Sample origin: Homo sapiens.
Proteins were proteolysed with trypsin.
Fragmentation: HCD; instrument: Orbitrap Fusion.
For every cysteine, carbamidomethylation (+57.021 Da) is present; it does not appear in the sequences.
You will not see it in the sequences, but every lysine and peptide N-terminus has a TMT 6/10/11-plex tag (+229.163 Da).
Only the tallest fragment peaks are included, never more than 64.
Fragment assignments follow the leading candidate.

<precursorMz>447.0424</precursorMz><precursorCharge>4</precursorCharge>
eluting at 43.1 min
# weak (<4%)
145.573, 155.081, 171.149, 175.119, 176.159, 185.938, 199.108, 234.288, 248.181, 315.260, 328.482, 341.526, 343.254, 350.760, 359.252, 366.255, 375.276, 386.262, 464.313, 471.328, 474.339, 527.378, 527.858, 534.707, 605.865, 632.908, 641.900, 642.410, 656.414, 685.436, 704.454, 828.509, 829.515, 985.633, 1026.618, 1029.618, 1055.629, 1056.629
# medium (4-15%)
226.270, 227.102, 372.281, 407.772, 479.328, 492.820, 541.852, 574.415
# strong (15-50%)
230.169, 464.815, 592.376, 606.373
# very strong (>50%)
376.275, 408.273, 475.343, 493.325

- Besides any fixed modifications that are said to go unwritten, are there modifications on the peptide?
  Negative.

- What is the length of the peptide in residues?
  It contains 10 residues.

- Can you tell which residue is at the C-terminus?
  K, that is, lysine.

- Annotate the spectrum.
  y1 +K at 376.275, y2 +V at 475.343, y3 +V at 574.415, b1 +L at 343.254, b2^2 +K at 350.760, b3^2 +D at 408.273, b4^2 +I at 464.815, b5^2 +G at 493.325, b6^2 +P at 541.852, b7^2 +E at 606.373, y1-NH3 at 359.252, a1 at 315.260, int. GP at 155.081, int. PE-CO at 199.108, int. PE at 227.102, whole tag at 230.169

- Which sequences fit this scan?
  LKDIGPEVVK [almost certain, 99%]

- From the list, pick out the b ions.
  b1, b2, b3, b4, b5, b6 and b7.

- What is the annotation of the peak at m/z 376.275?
  m/z 376.275 is identified as y1, representing the last residue (K), charge 1+.